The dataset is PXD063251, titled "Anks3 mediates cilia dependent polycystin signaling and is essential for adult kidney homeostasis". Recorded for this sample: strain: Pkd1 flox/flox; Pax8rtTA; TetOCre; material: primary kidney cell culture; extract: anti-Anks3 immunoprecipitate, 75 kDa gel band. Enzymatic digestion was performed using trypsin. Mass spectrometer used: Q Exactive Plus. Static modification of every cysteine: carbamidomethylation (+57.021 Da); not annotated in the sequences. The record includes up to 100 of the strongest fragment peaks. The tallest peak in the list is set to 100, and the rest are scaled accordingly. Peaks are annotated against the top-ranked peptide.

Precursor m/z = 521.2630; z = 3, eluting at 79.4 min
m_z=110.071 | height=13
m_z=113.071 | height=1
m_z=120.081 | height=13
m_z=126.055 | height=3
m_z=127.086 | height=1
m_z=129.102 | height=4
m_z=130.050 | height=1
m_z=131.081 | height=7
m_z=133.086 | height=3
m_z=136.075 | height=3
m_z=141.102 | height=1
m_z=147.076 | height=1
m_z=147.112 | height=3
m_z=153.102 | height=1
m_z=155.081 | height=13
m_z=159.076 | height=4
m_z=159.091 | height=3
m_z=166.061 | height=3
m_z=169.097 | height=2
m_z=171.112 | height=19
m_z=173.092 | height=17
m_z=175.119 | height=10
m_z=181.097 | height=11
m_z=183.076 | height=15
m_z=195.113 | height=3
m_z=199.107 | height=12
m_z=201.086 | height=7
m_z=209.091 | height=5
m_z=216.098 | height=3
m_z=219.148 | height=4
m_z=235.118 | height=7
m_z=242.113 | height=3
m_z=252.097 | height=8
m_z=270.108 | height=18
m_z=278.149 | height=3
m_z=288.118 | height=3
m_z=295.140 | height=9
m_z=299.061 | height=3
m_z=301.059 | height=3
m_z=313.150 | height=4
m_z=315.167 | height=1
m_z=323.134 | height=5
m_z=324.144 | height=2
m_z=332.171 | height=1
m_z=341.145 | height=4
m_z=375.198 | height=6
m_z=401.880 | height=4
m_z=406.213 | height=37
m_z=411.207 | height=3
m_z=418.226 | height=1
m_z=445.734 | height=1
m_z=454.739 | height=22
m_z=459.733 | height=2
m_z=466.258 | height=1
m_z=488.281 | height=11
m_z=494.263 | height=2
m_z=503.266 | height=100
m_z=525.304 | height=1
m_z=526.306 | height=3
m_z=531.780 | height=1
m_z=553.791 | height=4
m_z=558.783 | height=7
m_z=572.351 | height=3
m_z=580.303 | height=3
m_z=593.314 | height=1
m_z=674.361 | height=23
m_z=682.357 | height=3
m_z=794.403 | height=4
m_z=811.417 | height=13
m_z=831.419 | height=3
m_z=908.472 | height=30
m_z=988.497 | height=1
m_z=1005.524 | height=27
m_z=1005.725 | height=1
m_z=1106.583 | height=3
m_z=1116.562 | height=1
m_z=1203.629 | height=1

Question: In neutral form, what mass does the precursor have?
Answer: Taking the proton mass 1.00728 off the m/z and then multiplying by 3 gives 1560.767 Da.

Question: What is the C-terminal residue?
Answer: Arginine, symbol R.

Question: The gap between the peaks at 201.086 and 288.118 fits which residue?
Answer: The gap equals 87.032 and corresponds to serine (S), which has a residue mass of 87.032.

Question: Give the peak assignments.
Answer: 175.119 [y1], 375.198 [y3], 488.281 [y4], 674.361 [y5], 811.417 [y6], 406.213 [y6^2+], 908.472 [y7], 454.739 [y7^2+], 1005.524 [y8], 503.266 [y8^2+], 553.791 [y9^2+], 1203.629 [y10], 201.086 [b2], 288.118 [b3], 445.734 [y7-H2O^2+], 988.497 [y8-NH3], 494.263 [y8-H2O^2+], 593.314 [y10-H2O^2+], 183.076 [b2-H2O], 270.108 [b3-H2O], 341.145 [b4-H2O], 173.092 [a2], 131.081 [int(AS-CO)], 141.102 [int(AP-CO)], 159.076 [int(AS)], 169.097 [int(AP)], 171.112 [int(PT-CO)], 181.097 [int(PT-H2O)], 195.113 [int(PP)], 199.107 [int(PT)], 235.118 [int(PH)], 324.144 [int(HW)], 332.171 [int(PPH)], 110.071 [H immonium], 159.091 [W immonium]

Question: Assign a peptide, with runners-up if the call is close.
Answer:
1) EASAPTPPHWLAER [0.99]

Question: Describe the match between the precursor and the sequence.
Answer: Since the calculated m/z is 521.2634, the error works out to -0.8 ppm.